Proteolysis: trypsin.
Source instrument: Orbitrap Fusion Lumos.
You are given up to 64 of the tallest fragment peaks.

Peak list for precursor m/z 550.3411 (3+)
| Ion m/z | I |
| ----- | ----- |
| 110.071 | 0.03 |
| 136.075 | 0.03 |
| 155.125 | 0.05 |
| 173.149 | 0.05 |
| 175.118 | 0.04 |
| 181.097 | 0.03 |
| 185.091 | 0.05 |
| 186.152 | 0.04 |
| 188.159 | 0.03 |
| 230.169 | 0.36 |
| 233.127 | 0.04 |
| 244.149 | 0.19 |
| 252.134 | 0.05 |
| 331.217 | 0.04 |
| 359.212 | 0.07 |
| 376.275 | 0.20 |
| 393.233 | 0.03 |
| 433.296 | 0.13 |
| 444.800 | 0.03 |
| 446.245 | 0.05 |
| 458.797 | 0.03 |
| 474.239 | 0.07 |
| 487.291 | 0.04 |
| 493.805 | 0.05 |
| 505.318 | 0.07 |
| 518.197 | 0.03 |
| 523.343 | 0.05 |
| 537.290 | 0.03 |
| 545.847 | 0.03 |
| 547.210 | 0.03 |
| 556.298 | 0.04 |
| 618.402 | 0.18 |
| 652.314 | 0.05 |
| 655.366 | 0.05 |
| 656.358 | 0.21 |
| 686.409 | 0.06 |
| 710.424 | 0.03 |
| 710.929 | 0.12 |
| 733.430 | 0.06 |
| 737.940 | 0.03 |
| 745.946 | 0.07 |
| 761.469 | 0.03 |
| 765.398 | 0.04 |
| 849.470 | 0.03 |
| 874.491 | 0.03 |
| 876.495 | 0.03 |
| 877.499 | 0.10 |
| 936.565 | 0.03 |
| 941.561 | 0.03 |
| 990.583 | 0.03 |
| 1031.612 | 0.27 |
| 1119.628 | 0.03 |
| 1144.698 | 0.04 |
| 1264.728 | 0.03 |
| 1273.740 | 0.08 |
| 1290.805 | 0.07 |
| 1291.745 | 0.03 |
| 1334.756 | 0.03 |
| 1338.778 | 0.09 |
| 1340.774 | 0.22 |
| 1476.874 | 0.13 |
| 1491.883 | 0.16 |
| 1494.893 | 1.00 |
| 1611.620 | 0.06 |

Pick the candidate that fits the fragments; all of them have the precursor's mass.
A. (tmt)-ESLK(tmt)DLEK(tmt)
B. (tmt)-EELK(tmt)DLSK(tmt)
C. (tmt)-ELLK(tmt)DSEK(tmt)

Answer: A

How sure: very high
Fragment annotation:
ion	m/z
cleaved tag	230.17
a1	331.22
b1	359.21
y1	376.28
b2	446.25
b4 2+	458.80
y2	505.32
y5 2+	545.85
y3	618.40
y4	733.43
b5	1031.61
b6	1144.70
b7	1273.74
y7	1290.81